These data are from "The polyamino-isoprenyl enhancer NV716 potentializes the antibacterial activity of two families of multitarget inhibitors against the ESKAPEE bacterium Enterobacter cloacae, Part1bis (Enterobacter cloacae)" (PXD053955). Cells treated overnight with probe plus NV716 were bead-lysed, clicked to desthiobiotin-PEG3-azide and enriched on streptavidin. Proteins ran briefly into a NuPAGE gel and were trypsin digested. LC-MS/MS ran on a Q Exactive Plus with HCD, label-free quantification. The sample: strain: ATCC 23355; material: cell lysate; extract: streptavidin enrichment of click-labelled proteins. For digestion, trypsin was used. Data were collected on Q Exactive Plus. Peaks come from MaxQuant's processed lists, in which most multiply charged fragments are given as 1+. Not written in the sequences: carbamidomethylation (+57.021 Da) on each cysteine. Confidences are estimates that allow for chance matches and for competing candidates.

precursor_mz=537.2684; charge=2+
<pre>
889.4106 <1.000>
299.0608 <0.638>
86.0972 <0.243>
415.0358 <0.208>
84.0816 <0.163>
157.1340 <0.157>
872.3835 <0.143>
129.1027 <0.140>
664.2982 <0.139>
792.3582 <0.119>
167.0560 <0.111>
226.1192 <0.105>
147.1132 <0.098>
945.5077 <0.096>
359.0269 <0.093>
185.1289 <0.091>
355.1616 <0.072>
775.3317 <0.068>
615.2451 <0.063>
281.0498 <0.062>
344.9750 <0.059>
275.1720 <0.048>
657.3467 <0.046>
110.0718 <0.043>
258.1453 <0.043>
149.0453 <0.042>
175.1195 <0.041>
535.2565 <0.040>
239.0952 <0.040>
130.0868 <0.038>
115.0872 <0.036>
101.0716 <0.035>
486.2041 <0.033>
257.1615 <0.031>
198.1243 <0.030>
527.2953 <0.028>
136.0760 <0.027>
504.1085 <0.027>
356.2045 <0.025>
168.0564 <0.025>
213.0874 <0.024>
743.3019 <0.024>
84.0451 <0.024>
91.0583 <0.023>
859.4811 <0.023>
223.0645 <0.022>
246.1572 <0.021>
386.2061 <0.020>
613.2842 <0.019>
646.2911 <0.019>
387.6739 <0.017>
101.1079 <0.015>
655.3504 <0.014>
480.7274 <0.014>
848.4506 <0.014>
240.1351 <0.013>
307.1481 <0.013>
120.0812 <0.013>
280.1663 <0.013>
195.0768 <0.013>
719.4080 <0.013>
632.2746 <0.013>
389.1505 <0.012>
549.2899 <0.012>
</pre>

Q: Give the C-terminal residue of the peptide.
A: K, lysine.

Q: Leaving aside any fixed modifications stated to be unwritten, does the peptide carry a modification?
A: No.

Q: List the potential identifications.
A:
- LAPQEMEQK [firm]

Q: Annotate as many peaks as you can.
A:
- 84.05: imm. E-H2O
- 84.08: imm. K-NH3
- 86.10: imm. L/I
- 101.07: imm. Q
- 101.11: imm. K
- 129.10: y1-H2O
- 130.09: y1-NH3
- 147.11: y1
- 157.13: a2
- 185.13: b2
- 198.12: internal PQ-CO
- 226.12: internal PQ
- 257.16: y2-H2O
- 258.15: y2-NH3
- 275.17: y2
- 355.16: internal PQE
- 386.21: y3-H2O
- 387.67: y6-H2O++
- 389.15: internal QEM
- 480.73: y8++
- 486.20: internal PQEM
- 535.26: y4
- 615.25: internal PQEME
- 646.29: y5-H2O
- 664.30: y5
- 743.30: internal PQEMEQ
- 775.33: y6-NH3
- 792.36: y6
- 872.38: y7-NH3
- 889.41: y7

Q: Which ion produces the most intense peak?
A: Ion y7 is the peak at m/z 889.4106: the last 7 residues (PQEMEQK), charge 1+.

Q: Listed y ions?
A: y1, y2, y4, y5, y6, y7 and y8.

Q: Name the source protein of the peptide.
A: Probable ATP-binding protein YheS (DM877_15060, A0A4Q2E9S4), residues 401 to 409 (not unique: other genes encoding it, 11).

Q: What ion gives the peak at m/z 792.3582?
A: m/z 792.3582 is identified as y6, representing the last 6 residues (QEMEQK), charge 1+.